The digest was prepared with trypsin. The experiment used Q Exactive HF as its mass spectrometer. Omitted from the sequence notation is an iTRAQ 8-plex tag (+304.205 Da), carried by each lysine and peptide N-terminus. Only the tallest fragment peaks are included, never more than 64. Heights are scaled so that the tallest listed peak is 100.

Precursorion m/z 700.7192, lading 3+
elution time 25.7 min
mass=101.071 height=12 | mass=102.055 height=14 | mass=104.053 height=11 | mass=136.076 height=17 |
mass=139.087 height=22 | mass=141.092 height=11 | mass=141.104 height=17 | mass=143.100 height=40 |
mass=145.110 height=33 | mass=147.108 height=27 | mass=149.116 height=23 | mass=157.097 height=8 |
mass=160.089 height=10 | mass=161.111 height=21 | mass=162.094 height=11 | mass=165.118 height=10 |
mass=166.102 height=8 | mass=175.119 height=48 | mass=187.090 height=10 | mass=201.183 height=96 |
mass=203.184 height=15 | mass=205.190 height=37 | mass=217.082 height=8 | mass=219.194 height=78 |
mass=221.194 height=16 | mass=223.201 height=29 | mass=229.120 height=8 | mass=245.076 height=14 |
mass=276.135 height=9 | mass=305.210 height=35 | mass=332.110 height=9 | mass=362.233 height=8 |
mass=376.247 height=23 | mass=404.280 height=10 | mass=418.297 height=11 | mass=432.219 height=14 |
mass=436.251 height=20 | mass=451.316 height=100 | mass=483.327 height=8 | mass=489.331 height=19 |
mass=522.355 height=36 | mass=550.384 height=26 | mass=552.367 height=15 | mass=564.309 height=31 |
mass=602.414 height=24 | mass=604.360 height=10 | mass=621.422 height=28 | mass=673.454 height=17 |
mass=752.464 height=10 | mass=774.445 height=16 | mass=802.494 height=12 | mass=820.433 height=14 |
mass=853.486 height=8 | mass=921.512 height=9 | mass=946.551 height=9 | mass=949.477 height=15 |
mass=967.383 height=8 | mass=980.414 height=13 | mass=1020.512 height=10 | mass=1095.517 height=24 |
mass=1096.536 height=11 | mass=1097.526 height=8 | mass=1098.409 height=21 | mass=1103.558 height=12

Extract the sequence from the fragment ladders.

The precursor ion (m/z 700.7192, charge 3+) has a neutral mass of 2099.136 Da.

y ladder as read from the C-terminus, with water plus a proton (19.018) as the base:
y1 451.316: +432.298 = K(+304.21)
y2 550.384: +99.068 = V
y3 621.422: +71.038 = A
y4 752.464: +131.042 = M
Whole peptide (MH+) minus the last y ion: 1347.68 = residues left unassigned

The b series goes from the N-terminus, and its starting value is a proton (1.007):
b1 376.247: +375.240 = A with the terminal +304.21
b2 489.331: +113.084 = L/I
b3 602.414: +113.083 = L/I
b4 673.454: +71.040 = A
b5 802.494: +129.040 = E
b7 946.551: +144.057 = a gap consistent with G + S

From b 946.551, y 752.464 and the neutral mass: 402.14 = residues left unassigned

These steps get as far as ALLAE(144.057 Da)(402.14 Da)MAVK, leaving the gaps open. L stands for leucine or isoleucine, which have the same mass.

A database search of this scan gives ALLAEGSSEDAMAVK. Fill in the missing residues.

- GS: calculated 144.053, observed 144.057
- SEDA: calculated 402.139, observed 402.14
Peptide mass: 2099.139 Da (calculated).

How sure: confident, 99%
Explained peaks:
451.316: y1
305.210: intact tag
621.422: y3
550.384: y2
602.414: b3
376.247: b1
489.331: b2
673.454: b4
102.055: immonium E
802.494: b5
104.053: immonium M
752.464: y4
946.551: b7
332.110: SED internal